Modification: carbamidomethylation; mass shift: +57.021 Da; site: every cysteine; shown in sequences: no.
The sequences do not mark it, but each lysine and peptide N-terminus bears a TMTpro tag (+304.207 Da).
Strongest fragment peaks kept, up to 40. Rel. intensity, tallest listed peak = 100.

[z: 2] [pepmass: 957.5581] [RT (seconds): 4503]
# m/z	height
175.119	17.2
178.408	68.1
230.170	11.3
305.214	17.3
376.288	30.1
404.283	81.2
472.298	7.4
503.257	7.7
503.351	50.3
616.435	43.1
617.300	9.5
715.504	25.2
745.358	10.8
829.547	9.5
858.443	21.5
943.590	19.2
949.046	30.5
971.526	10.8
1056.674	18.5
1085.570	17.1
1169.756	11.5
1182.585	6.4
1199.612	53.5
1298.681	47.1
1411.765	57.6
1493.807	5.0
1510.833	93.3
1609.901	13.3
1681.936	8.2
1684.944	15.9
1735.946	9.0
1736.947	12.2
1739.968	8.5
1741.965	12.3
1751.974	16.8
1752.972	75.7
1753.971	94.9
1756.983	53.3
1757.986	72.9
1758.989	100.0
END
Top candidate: VVLVNNILQNAQER [99%]
Modified residues: only the fixed ones; Elemental formula: C77[13C]7H145N23[15N]2O25; Precursor error: -0.1 ppm; Intensity explained: 54%; From protein: SNARE-associated protein Snapin (SNAPIN, O95295); Protein positions: 92-105; Protein's organism: Homo sapiens; Order not shown by the fragments: A11-E13
Peak labels:
1510.833 → y13
404.283 → b1
1411.765 → y12
1199.612 → y10
503.351 → b2
1298.681 → y11
616.435 → b3
949.046 → precursor-NH3²⁺
376.288 → a1
715.504 → b4
858.443 → y7
943.590 → b6
1056.674 → b7
305.214 → intact tag
175.119 → y1
1085.570 → y9
1169.756 → b8
971.526 → y8
745.358 → y6
617.300 → y5
829.547 → b5
503.257 → y4
1182.585 → y10-NH3
1493.807 → y13-NH3

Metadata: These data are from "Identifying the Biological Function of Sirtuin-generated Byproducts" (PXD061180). The sample is from Homo sapiens. The sample: strain: HCT116; material: cell lysate; extract: soluble fraction after 48-58 °C heat gradient; multiplexed treatments: water control, O-acetyl-ADP-ribose, ADP-ribose, nicotinamide, NAD, AMP (1 mM each). Protein cleavage by trypsin. The instrument in this experiment was Orbitrap Fusion Lumos; ions were fragmented by HCD.